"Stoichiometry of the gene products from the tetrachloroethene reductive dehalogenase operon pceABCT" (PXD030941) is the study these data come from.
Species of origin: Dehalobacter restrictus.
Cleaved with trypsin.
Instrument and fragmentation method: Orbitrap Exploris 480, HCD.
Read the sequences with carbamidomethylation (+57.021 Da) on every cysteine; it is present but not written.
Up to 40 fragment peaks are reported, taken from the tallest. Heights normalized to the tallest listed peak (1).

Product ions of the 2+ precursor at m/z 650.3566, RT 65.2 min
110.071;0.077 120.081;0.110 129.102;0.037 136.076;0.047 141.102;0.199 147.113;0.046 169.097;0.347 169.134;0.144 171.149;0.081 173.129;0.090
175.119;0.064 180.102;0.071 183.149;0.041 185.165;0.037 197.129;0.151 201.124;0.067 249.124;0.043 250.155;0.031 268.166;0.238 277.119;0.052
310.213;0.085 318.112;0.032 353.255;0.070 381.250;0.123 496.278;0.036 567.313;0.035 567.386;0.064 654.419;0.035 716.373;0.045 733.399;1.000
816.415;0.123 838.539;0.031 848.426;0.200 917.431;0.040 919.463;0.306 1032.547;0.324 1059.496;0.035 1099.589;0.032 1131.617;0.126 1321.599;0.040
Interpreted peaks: [(120.081, "imm F"), (141.102, "a(2)"), (169.097, "b(2)"), (169.134, "int PV-CO"), (173.129, "int LS-CO"), (175.119, "y(1)"), (197.129, "int PV"), (201.124, "int LS"), (250.155, "b(3)-H2O"), (268.166, "b(3)"), (310.213, "int PVL"), (353.255, "a(4)"), (381.250, "b(4)"), (496.278, "int PVLAD"), (567.313, "b(6)"), (716.373, "y(6)-NH3"), (733.399, "y(6)"), (848.426, "y(7)"), (919.463, "y(8)"), (1032.547, "y(9)"), (1131.617, "y(10)")]
Rank 1: APVLADPLSNFR, 99%
Mods: none; Chemical formula: C59H94N16O17; Intensity explained: 80%; Cleavages seen: 6 of 11; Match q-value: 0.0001; From protein: 2-succinyl-5-enolpyruvyl-6-hydroxy-3-cyclohexene-1-carboxylate synthase (menD, A0A857DJL2); Measured neutral mass: 1298.699 Da; Order not fixed by the main ion series: A1-P2, P7-F11